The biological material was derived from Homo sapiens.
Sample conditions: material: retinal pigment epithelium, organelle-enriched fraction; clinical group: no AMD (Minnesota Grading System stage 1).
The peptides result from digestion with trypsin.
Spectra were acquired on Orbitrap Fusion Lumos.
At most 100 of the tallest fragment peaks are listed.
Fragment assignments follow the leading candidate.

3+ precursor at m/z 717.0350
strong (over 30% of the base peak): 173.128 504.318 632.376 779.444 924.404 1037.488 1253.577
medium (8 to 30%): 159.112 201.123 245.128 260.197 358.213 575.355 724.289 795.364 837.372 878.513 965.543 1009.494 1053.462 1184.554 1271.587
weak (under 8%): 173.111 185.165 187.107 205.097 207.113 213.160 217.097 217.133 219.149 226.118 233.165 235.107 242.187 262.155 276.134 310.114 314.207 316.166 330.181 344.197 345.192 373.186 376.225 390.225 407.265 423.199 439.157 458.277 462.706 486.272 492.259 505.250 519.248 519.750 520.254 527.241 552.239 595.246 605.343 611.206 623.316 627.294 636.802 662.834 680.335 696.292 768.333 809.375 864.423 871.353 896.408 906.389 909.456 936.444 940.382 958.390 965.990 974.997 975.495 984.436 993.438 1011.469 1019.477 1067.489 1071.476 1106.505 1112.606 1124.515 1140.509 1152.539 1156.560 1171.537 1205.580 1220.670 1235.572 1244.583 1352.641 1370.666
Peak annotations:
y2+	260.197
y3+	407.265
y4+	504.318
y5+	575.355
y6+	632.376
y7+	779.444
y7++	390.225
y8+	878.513
y9+	965.543
y10+	1112.606
y18++	974.997
b2+	201.123
b3+	314.207
b6+	623.316
b7+	680.335
b8+	795.364
b9+	924.404
b9++	462.706
b10+	1037.488
b10++	519.248
b11+	1184.554
b12+	1271.587
b13+	1370.666
y2-H2O+	242.187
y18-H2O++	965.990
b9-H2O+	906.389
b10-H2O+	1019.477
b12-H2O+	1253.577
b12-H2O++	627.294
b13-H2O+	1352.641
b18-H2O++	936.444
a2+	173.128
a9+	896.408
a10+	1009.494
a11+	1156.560
int SV-CO	159.112
int VI-CO	185.165
int SV	187.107
int FG	205.097
int FS-CO	207.113
int VI	213.160
int FS-H2O	217.097
int PF-CO	217.133
int GAP	226.118
int FS	235.107
int PF	245.128
int FGA	276.134
int GDH	310.114
int APF	316.166
int PFL	358.213
int FGAP	373.186
int IGDH	423.199
int HGDE	439.157
b10++ isotope	519.750
y18++ isotope	975.495
Leading candidate: TVIGDHGDELFSVFGAPFLK
Confidence in the match: secure
Formula: C101H149N23O29; Theoretical neutral mass: 2148.0892 Da; Precursor error: -2.8 ppm; Matched intensity: 83%; Cleavages seen: 15 of 19; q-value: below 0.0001; Species: Homo sapiens; Residues whose order the peaks leave open: T1-V2, G4-H6, L19-K20